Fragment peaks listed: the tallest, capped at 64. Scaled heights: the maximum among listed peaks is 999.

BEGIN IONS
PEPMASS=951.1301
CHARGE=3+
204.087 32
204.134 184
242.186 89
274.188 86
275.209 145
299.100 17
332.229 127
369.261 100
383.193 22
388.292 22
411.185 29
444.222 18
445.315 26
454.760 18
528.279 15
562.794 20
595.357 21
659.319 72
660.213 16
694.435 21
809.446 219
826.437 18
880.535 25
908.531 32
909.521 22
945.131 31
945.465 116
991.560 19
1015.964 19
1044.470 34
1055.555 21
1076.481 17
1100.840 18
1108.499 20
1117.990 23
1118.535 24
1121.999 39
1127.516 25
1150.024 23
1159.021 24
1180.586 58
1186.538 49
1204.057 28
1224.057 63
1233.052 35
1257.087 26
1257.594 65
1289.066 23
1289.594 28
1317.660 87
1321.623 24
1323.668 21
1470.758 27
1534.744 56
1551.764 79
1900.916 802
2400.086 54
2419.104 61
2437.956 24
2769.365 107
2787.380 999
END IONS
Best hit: LVRPEVDVM(ox)C(cam)TAFHDNEETFLKK(cam) 25% or LVRPEVDVM(ox)C(cam)TAFHDNEE(cam)TFLKK 15% or LVRPEVDVM(ox)C(cam)TAFHDNE(cam)ETFLKK 15% or LVRPEVDVM(ox)C(cam)TAFHD(cam)NEETFLKK 15%
Observed mass: 2850.368 Da
Peak annotations for the leading candidate: 204.134 = y1, 332.229 = y2, 445.315 = y3, 1180.586 = y9, 1317.660 = y10, 659.319 = y10++, 369.261 = b3, 595.357 = b5, 694.435 = b6, 809.446 = b7, 908.531 = b8, 454.760 = b8++, 1055.555 = b9, 528.279 = b9++, 1534.744 = b13, 1204.057 = b20++, 1233.052 = y20-H2O++, 991.560 = b9-CH4SO, 1323.668 = b12-CH4SO, 1121.999 = b19-NH3++, 945.131 = parent-H2O+++, 945.465 = parent-NH3+++

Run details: The origin of the sample is Homo sapiens. Sample details: material: cerebrospinal fluid. The peptides come from proteins digested with trypsin. The mass spectrometer was Q Exactive. Fragment peaks have been charge-reduced to 1+ wherever their charge could be determined.